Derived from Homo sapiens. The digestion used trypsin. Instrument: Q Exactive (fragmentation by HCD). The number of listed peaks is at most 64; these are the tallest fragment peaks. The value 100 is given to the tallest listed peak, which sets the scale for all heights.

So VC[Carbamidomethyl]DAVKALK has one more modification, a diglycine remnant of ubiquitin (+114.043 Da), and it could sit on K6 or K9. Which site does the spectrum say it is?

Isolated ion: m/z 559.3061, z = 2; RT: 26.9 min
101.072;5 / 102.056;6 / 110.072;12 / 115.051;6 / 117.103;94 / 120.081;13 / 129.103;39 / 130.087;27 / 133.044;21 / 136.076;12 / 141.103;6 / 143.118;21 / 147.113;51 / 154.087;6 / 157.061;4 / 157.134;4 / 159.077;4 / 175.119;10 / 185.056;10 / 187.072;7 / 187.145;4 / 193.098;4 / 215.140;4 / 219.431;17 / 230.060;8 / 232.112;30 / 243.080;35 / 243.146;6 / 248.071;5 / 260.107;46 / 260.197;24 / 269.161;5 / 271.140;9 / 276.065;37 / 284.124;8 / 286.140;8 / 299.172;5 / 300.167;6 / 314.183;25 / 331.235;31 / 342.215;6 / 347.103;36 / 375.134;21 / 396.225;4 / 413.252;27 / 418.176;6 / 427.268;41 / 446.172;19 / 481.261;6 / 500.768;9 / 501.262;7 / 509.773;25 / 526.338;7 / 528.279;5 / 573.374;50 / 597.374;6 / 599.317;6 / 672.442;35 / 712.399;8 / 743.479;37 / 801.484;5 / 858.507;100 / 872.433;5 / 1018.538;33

K6 accounts for y1 at 147.113, y2 at 260.197 and y3 at 331.235, which K9 cannot do. The modification is on K6: VC[Carbamidomethyl]DAVK[GG]ALK.

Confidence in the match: 99%
Identified fragments:
129.103	y1-18
130.087	y1-17
133.044	imm C(cam)
147.113	y1
159.077	int. DA-28
187.072	int. DA
232.112	a2
248.071	int. C[Carbamidomethyl]D-28
260.107	b2
260.197	y2
276.065	int. C[Carbamidomethyl]D
286.140	int. DAV
314.183	int. K[GG]A
331.235	y3
342.215	int. VK[GG]
347.103	int. C[Carbamidomethyl]DA
375.134	b3
413.252	int. AVK[GG]
418.176	a4
427.268	int. K[GG]AL
446.172	b4
500.768	y8-18^2
501.262	y8-17^2
509.773	y8^2
526.338	int. VK[GG]AL
528.279	int. DAVK[GG]
573.374	y4
672.442	y5
743.479	y6
858.507	y7
1018.538	y8